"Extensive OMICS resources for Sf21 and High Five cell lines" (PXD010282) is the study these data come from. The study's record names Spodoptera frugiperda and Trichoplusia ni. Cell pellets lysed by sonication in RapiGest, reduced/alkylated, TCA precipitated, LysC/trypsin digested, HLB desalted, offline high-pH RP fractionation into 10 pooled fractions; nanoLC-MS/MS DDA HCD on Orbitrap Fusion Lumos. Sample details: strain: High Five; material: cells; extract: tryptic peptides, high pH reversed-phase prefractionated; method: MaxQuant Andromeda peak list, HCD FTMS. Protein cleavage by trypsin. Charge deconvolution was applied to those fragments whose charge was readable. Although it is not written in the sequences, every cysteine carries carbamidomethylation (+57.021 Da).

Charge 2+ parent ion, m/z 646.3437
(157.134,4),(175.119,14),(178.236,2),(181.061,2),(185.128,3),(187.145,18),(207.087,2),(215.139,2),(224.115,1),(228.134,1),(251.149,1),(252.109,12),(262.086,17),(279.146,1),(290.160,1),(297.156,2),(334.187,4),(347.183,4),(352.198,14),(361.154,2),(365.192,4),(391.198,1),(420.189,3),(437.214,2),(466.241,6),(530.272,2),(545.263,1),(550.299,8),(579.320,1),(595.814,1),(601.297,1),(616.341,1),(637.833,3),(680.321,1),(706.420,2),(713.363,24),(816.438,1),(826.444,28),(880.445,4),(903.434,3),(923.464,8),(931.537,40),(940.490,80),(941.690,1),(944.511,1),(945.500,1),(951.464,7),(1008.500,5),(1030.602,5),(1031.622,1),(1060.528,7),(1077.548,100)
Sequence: TIHNLYIFDR
ID confidence: 99%
PTMs: none; Formula: C60H90N16O16; Theoretical neutral mass: 1290.6721 Da; Mass error: +0.6 ppm; Explained intensity: 75%; Precursor neutral mass: 1290.673 Da
Fragment assignments: 175.119 -> y1, 187.145 -> a2, 215.139 -> b2, 224.115 -> internal HN-CO, 228.134 -> internal NL, 251.149 -> internal IH, 252.109 -> internal HN, 334.187 -> b3-H2O, 352.198 -> b3, 365.192 -> internal IHN, 391.198 -> internal NLY, 420.189 -> y3-NH3, 437.214 -> y3, 466.241 -> b4, 530.272 -> y8-H2O^2+, 550.299 -> y4, 579.320 -> b5, 595.814 -> y9^2+, 637.833 -> precursor-NH3^2+, 713.363 -> y5, 826.444 -> y6, 923.464 -> y7-NH3, 940.490 -> y7, 1060.528 -> y8-NH3, 1077.548 -> y8